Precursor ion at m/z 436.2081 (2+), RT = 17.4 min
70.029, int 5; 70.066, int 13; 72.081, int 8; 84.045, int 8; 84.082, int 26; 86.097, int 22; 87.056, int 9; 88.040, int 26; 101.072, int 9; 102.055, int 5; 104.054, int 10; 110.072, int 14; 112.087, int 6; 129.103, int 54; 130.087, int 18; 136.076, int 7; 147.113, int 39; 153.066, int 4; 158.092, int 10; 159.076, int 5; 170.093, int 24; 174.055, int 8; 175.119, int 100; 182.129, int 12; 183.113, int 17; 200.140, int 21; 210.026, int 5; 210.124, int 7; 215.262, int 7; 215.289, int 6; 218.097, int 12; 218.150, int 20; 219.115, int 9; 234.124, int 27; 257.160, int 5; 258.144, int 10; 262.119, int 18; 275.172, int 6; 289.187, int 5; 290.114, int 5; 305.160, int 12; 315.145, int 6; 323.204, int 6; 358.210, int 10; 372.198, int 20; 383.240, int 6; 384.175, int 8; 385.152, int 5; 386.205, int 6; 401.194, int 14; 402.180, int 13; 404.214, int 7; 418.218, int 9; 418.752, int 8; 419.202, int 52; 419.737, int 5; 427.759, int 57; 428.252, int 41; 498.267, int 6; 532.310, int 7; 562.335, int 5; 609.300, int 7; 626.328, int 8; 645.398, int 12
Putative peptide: NMQDHVK (prob. 90%)
Modifications: none
Theoretical neutral mass: 870.4018 Da
Share of listed intensity explained: 27%
Backbone bonds with an ion: 4 of 6
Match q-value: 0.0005
Source protein: Eukaryotic translation initiation factor 3 30 kDa subunit (Esi_0403_0019, D7G0I5)
Location: 120-126
Observed mass: 870.402 Da
Peak annotations: 129.103 -> y1-18; 147.113 -> y1; 88.040 -> Imm-D; 84.082 -> Imm-K-17; 130.087 -> y1-17; 110.072 -> Imm-H; 218.097 -> a2; 104.054 -> Imm-M; 101.072 -> Imm-Q; 87.056 -> a1; 626.328 -> y5; 72.081 -> Imm-V; 84.045 -> Imm-Q-17; 609.300 -> y5-17; 383.240 -> y3; 498.267 -> y4

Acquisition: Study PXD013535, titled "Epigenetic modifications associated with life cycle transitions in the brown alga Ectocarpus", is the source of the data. Taxonomy: Ectocarpus siliculosus. Digestion enzyme: trypsin. Acquisition: HCD on Q Exactive HF-X.